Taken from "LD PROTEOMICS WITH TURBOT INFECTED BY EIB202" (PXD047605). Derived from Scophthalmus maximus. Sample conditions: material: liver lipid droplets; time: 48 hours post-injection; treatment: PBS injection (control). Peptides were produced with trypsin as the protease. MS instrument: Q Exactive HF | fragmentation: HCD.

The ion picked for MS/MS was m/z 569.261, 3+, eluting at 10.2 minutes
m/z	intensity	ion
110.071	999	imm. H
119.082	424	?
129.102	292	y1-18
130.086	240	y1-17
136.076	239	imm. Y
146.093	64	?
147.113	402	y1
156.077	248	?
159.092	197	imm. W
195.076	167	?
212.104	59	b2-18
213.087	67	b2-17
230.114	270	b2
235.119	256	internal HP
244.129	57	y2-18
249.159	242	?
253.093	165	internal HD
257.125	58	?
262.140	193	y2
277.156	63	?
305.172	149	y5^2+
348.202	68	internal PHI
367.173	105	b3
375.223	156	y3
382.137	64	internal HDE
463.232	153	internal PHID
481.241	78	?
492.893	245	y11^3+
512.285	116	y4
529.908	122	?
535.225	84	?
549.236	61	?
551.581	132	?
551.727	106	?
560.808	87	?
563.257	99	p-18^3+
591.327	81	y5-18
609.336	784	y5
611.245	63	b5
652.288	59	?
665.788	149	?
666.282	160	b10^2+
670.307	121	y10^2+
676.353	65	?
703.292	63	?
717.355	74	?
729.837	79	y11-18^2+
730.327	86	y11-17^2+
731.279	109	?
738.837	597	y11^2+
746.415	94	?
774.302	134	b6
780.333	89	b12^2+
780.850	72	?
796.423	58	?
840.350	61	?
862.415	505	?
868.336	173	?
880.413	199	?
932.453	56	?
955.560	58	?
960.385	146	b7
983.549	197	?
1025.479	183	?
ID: TQHDEYWHPHIDK 0.99
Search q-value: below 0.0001
Neutral mass: 1704.761 Da